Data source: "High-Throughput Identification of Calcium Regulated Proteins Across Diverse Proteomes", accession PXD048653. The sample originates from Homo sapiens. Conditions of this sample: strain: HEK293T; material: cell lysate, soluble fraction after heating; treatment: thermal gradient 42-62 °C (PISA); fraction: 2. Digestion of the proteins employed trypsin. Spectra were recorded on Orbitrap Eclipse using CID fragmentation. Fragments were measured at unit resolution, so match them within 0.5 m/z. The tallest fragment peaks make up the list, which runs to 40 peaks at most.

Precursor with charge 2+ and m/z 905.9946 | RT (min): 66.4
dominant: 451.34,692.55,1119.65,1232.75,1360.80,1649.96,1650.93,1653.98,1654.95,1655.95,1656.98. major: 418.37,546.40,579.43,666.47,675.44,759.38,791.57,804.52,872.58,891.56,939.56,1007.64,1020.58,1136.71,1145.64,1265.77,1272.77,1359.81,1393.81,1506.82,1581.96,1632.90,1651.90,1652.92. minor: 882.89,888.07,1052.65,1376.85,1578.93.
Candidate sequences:
- (tmtpro)-FSGYLGTDQSK(tmtpro) 0.90
PTMs: a TMTpro tag on the N-terminus and a TMTpro tag on K11
Share of listed intensity explained: 19%
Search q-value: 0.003
Protein: S-formylglutathione hydrolase (ESD, P10768)
Protein positions: 188-198
Termini: one end was not made by the enzyme
Residues whose order the peaks leave open: G3-Y4, G6-D8, Q9-S10
Peaks accounted for: y1 at 451.34, y3 at 666.47, b4 at 759.38, b5 at 872.58, y6 at 939.56, y7 at 1052.65, b8 at 1145.64, y9 at 1272.77, y10 at 1359.81, b10 at 1360.80